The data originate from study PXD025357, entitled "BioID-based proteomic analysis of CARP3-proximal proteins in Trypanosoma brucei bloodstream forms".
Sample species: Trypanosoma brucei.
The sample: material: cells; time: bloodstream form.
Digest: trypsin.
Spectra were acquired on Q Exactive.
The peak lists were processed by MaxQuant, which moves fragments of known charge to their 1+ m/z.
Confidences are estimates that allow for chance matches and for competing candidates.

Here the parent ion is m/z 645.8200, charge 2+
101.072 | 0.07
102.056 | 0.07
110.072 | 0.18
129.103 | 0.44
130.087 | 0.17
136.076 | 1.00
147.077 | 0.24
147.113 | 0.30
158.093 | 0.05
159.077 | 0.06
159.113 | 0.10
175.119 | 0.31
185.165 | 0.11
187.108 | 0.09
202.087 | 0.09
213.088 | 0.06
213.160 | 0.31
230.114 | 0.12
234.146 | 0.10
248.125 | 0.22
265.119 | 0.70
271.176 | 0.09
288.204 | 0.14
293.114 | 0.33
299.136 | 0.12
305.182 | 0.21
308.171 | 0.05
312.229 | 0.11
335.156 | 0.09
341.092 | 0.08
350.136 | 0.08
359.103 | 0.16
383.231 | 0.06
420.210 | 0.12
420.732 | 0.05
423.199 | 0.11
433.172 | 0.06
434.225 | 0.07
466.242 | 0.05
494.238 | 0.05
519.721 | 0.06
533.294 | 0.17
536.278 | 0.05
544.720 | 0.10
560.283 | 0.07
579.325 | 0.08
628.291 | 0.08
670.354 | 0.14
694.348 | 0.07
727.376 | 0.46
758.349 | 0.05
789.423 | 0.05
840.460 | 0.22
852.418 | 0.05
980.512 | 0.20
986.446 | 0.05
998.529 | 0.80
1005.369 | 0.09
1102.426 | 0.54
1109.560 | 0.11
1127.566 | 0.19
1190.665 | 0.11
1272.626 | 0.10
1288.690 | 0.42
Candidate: YEGTLGHIDASK, firm
Modifications: none; Calculated monoisotopic mass: 1289.6252 Da; Error: +0.2 ppm; Share of listed intensity explained: 57%; Source protein: Uncharacterized protein (Tb11.03.0530, Q387J6); Species: Trypanosoma brucei; Neutral mass: 1289.625 Da; Residues whose order the peaks leave open: none
Peak identities:
101.072 | 0.07 <unassigned>
102.056 | 0.07 <immonium E>
110.072 | 0.18 <immonium H>
129.103 | 0.44 <y1-H2O+>
130.087 | 0.17 <y1-NH3+>
136.076 | 1.00 <immonium Y>
147.077 | 0.24 <unassigned>
147.113 | 0.30 <y1+>
158.093 | 0.05 <unassigned>
159.077 | 0.06 <internal GT>
159.113 | 0.10 <unassigned>
175.119 | 0.31 <unassigned>
185.165 | 0.11 <unassigned>
187.108 | 0.09 <unassigned>
202.087 | 0.09 <unassigned>
213.088 | 0.06 <unassigned>
213.160 | 0.31 <unassigned>
230.114 | 0.12 <unassigned>
234.146 | 0.10 <y2+>
248.125 | 0.22 <unassigned>
265.119 | 0.70 <a2+>
271.176 | 0.09 <unassigned>
288.204 | 0.14 <unassigned>
293.114 | 0.33 <b2+>
299.136 | 0.12 <unassigned>
305.182 | 0.21 <y3+>
308.171 | 0.05 <internal LGH>
312.229 | 0.11 <unassigned>
335.156 | 0.09 <unassigned>
341.092 | 0.08 <unassigned>
350.136 | 0.08 <b3+>
359.103 | 0.16 <unassigned>
383.231 | 0.06 <unassigned>
420.210 | 0.12 <y4+>
420.732 | 0.05 <y8++>
423.199 | 0.11 <internal GHID>
433.172 | 0.06 <b4-H2O+>
434.225 | 0.07 <unassigned>
466.242 | 0.05 <unassigned>
494.238 | 0.05 <unassigned>
519.721 | 0.06 <unassigned>
533.294 | 0.17 <y5+>
536.278 | 0.05 <unassigned>
544.720 | 0.10 <unassigned>
560.283 | 0.07 <unassigned>
579.325 | 0.08 <unassigned>
628.291 | 0.08 <unassigned>
670.354 | 0.14 <y6+>
694.348 | 0.07 <unassigned>
727.376 | 0.46 <y7+>
758.349 | 0.05 <b7+>
789.423 | 0.05 <unassigned>
840.460 | 0.22 <y8+>
852.418 | 0.05 <unassigned>
980.512 | 0.20 <y10-H2O+>
986.446 | 0.05 <unassigned>
998.529 | 0.80 <y10+>
1005.369 | 0.09 <unassigned>
1102.426 | 0.54 <unassigned>
1109.560 | 0.11 <y11-H2O+>
1127.566 | 0.19 <y11+>
1190.665 | 0.11 <unassigned>
1272.626 | 0.10 <unassigned>
1288.690 | 0.42 <unassigned>